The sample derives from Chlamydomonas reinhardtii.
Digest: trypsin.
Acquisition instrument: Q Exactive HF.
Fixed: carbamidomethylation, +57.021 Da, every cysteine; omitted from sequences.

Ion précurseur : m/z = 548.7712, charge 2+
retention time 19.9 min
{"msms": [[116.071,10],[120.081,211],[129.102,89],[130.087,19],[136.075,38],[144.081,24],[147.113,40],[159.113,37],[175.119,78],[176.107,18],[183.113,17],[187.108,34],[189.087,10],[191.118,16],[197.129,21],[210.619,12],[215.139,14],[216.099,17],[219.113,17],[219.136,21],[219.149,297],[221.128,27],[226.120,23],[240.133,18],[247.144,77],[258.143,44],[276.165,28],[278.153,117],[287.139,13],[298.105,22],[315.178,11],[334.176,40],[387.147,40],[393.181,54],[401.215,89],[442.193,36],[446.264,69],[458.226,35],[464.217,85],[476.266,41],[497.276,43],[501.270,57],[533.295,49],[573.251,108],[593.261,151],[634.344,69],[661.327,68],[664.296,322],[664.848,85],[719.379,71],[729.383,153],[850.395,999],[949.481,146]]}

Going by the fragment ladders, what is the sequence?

Precursor at m/z 548.7712 and 2+, hence neutral mass 1095.528 Da.

The y series is read from the C-terminus and starts from water plus a proton (19.018):
y1 147.113: +128.095 = K
y2 278.153: +131.040 = M
y3 393.181: +115.028 = D
y4 464.217: +71.036 = A
y5 593.261: +129.044 = E
y6 664.296: +71.035 = A
y 850.395: +186.099 = a gap that fits W, or S + V (order open)
What remains between the final y ion and the whole peptide (MH+)? 246.14 = a gap that fits F + V (order open)

b ladder as read from the N-terminus, with a proton (1.007) as the base:
b2 247.144: +246.137 = a gap that fits F + V (order open)
b3 334.176: +87.032 = S

Between the cleavages of b 334.176 and y 664.296, by the precursor mass: 99.07 = V

These steps get as far as [246.137 Da]SVAEADMK, leaving the gaps open.

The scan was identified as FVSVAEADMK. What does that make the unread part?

The gap of 246.137 is FV, calculated 246.137.
The whole peptide comes to 1095.527 Da, against 1095.528 measured.

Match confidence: high
Fragment annotation: 850.395 -> y8, 664.296 -> y6, 219.149 -> a2, 120.081 -> imm(F), 593.261 -> y5, 278.153 -> y2, 129.102 -> y1-H2O, 464.217 -> y4, 247.144 -> b2, 393.181 -> y3, 258.143 -> SVA internal, 334.176 -> b3, 147.113 -> y1, 159.113 -> VS-CO internal, 187.108 -> VS internal, 130.087 -> y1-NH3, 240.133 -> SVA-H2O internal